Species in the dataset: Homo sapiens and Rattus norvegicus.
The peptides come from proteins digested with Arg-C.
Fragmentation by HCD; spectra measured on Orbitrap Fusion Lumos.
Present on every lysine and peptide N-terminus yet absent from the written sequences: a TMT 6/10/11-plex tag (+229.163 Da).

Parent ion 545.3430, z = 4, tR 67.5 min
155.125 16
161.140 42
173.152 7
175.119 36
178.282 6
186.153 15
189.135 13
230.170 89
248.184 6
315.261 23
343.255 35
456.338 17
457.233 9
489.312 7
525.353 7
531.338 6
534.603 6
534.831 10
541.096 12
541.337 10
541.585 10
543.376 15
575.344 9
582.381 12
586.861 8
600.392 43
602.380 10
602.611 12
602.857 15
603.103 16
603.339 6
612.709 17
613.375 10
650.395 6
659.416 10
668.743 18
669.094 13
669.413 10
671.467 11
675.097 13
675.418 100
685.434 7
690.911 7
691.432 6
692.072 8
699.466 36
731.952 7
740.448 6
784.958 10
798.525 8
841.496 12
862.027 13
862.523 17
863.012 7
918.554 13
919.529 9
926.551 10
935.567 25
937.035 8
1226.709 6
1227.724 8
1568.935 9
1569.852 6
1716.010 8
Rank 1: ILSGVVTKMKMQR (confidence 99%)
PTMs: only the fixed ones
Share of listed intensity explained: 41%
Bonds covered: 8 of 12
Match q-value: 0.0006
Precursor neutral mass: 2177.343 Da
Order taken from the database: T7-K10, M11-Q12
Annotated peaks:
* 175.119 = y1
* 230.170 = whole tag
* 315.261 = a1
* 343.255 = b1
* 456.338 = b2
* 525.353 = b3-18
* 543.376 = b3
* 582.381 = b10^3
* 600.392 = b4
* 612.709 = y12^3
* 668.743 = b12^3
* 671.467 = a5
* 685.434 = b9-18^2
* 690.911 = y7^2
* 699.466 = b5
* 740.448 = y8^2
* 798.525 = b6
* 918.554 = y12^2